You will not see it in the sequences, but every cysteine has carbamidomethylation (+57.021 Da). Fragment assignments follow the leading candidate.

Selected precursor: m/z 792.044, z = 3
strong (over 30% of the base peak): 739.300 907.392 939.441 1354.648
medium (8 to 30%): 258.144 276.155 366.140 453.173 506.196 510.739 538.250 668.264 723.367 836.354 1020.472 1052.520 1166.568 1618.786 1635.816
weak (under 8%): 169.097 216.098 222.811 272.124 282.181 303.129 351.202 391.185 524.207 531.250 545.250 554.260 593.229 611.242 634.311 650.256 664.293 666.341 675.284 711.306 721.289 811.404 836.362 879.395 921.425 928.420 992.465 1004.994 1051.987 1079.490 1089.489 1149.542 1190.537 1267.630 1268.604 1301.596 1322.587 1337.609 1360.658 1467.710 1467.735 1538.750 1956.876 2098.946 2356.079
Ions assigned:
276.155 → y2 +EK
391.185 → y3 +D
538.250 → y4 +F
666.341 → y5 +K
723.367 → y6 +G
939.441 → y8 +ES
1052.520 → y9 +I
1166.568 → y10 +N
1267.630 → y11 +T
634.311 → y11 2+
1354.648 → y12 +S
1467.735 → y13 +L
1538.750 → y14 +A
1635.816 → y15 +P
1004.994 → y20 2+
366.140 → b3 +[Acetyl]-ADH
453.173 → b4 +S
524.207 → b5 +A
611.242 → b6 +S
668.264 → b7 +G
739.300 → b8 +A
836.354 → b9 +P
907.392 → b10 +A
1020.472 → b11 +L
510.739 → b11 2+
554.260 → b12 2+ +S
1322.587 → b14 +TN
992.465 → b20 2+
2098.946 → b21 +D
258.144 → y2-H2O
921.425 → y8-H2O
1149.542 → y10-NH3
1337.609 → y12-NH3
1618.786 → y15-NH3
506.196 → b5-H2O
593.229 → b6-H2O
650.256 → b7-H2O
721.289 → b8-H2O
1089.489 → b12-H2O
545.250 → b12-H2O 2+
1190.537 → b13-H2O
711.306 → a8
879.395 → a10
169.097 → internal-AP
216.098 → internal-TN
282.181 → internal-PAL
303.129 → internal-STN
Possible sequences: {"[Acetyl]-ADHSASGAPALSTNIESGKFDEK": "99%"}
Formula: C100H156N28O39 | Calculated monoisotopic mass: 2373.1084 Da | Backbone bonds with an ion: 18 of 22 | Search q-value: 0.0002 | Source protein: Plasma membrane ATPase (SMACR_02399, A0A8S8ZI81) | Position in protein: 2-24 | Organism: Sordaria macrospora | Residues whose order the peaks leave open: A1-H3, E16-S17, E22-K23

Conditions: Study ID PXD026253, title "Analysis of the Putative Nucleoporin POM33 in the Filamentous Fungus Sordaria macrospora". The sample material stems from Sordaria macrospora. Recorded for this sample: material: mycelium; medium: biomalt maize medium (BMM), liquid; time: 3 days growth; extract: anti-TagRFP-T pulldown, in-gel tryptic digest. Digestion: trypsin. These spectra were measured on Q Exactive HF. Fragments with a clear isotope pattern were recalculated as singly charged ions.